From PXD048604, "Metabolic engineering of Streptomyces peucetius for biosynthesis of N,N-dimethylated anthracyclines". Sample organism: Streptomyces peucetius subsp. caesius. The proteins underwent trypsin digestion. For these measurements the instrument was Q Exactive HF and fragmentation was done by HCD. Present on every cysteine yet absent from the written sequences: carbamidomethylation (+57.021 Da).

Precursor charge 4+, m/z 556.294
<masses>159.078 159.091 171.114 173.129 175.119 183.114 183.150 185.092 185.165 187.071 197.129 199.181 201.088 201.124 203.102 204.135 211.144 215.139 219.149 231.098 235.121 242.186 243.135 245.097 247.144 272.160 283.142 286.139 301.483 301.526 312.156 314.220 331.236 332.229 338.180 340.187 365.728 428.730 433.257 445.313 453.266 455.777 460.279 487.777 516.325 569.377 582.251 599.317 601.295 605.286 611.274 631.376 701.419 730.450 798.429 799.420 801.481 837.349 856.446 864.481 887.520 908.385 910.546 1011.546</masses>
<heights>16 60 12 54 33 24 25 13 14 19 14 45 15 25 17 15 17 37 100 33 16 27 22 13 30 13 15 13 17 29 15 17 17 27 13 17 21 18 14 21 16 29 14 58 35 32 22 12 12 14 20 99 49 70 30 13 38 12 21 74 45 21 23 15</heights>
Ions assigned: {"y6": 631.376, "y7": 730.450, "W immonium": 159.091, "a2": 173.129, "y8": 801.481, "y3": 332.229, "b2": 201.124, "b2-H2O": 183.114, "y4": 445.313, "y7^2": 365.728, "y3-H2O": 314.220, "y2": 204.135, "b3-H2O": 312.156, "internal-VGE": 286.139}
Likeliest peptide: VTELAPHSEAWEAAVGELKGK (probable, 90%)
Modifications: none
Molecular formula: C99H156N26O32
Neutral mass: 2221.147 Da